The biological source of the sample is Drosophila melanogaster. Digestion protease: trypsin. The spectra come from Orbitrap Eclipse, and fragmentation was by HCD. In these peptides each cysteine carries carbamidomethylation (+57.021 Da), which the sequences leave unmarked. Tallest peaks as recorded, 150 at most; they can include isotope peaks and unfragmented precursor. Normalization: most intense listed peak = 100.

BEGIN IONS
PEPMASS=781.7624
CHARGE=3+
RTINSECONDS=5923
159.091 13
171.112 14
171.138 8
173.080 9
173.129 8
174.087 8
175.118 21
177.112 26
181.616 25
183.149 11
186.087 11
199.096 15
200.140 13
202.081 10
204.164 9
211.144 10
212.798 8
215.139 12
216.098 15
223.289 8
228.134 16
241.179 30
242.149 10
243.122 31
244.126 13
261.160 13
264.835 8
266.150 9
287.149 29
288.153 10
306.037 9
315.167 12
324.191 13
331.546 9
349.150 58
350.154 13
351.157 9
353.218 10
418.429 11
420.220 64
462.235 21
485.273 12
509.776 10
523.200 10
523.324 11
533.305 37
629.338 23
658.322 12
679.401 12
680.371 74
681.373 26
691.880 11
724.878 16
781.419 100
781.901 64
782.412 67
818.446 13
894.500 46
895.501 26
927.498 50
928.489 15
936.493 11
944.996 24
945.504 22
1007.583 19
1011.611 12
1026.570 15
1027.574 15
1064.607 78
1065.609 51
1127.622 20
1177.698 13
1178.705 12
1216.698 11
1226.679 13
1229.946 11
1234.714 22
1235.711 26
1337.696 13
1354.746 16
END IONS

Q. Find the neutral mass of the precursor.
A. 2342.265 Da, obtained as 3 × (m/z − 1.00728).

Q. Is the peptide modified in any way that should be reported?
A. Negative.

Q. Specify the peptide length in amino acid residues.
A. 23 residues.

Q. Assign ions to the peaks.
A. a2 (174.087) | y1 (175.118) | b2 (202.081) | int GGI (228.134) | int GISG (315.167) | b3 (349.150) | b3 iso1 (350.154) | y4 (420.220) | b4 (462.235) | y5 (533.305) | y6 (680.371) | y6 iso1 (681.373) | y8 (894.500) | y8 iso1 (895.501) | y9 (1007.583) | y10 (1064.607) | y10 iso1 (1065.609) | y11 (1177.698) | y11 iso1 (1178.705) | y12-H2O (1216.698) | y12 (1234.714) | y12 iso1 (1235.711)

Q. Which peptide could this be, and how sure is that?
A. NSFLYGISGGIGIGLLTFLGTSR [99%]